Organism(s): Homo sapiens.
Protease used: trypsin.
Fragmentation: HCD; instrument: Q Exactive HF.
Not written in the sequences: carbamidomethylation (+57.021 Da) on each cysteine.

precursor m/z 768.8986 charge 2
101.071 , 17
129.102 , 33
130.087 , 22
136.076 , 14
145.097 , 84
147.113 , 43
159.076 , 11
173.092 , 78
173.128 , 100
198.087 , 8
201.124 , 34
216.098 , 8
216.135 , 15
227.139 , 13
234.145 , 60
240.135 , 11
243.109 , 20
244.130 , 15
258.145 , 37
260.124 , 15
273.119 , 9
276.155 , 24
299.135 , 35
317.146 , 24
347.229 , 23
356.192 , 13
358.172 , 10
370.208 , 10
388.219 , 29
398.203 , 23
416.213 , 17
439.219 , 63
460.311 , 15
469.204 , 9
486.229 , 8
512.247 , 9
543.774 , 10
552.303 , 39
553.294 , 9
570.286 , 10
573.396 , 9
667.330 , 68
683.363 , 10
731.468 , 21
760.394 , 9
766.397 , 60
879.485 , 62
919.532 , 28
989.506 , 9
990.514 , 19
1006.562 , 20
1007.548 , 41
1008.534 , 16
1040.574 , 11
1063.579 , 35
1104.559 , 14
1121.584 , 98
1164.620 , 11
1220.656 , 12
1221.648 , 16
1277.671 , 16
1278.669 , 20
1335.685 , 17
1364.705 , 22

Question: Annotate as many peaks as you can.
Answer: y1 147.11 | y2 276.16 | y3 439.22 | y4 552.30 | y5 667.33 | y6 766.40 | y7 879.49 | y8 1007.55 | y9 1121.58 | y10 1220.66 | y11 1277.67 | y12 1364.71 | b2 173.09 | b3 260.12 | b4 317.15 | b5 416.21 | y1-H2O 129.10 | y1-NH3 130.09 | y2-H2O 258.15 | y8-NH3 990.51 | y9-NH3 1104.56 | b4-H2O 299.14 | b5-H2O 398.20 | b6-H2O 512.25 | a2 145.10 | a5 388.22 | internal AS 159.08 | internal ASG-H2O 198.09 | internal ASG 216.10 | internal NQ 243.11 | internal SGV 244.13 | internal NQL 356.19 | internal SGVN 358.17 | Imm-Q 101.07 | Imm-Y 136.08 | y11 isotope 1278.67

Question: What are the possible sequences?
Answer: TASGVNQLVDIYEK
Estimated probability: 99%

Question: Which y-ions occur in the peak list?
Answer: y1, y2, y3, y4, y5, y6, y7, y8, y9, y10, y11 and y12.

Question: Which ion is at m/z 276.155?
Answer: The ion at m/z 276.155 is y2, corresponding to the last 2 residues (EK), charge 1+.

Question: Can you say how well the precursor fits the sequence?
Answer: The calculated m/z comes out at 768.8988, for an error of -0.3 ppm.

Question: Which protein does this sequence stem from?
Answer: Voltage-dependent calcium channel subunit alpha-2/delta-1 (CACNA2D1, P54289), residues 50 to 63.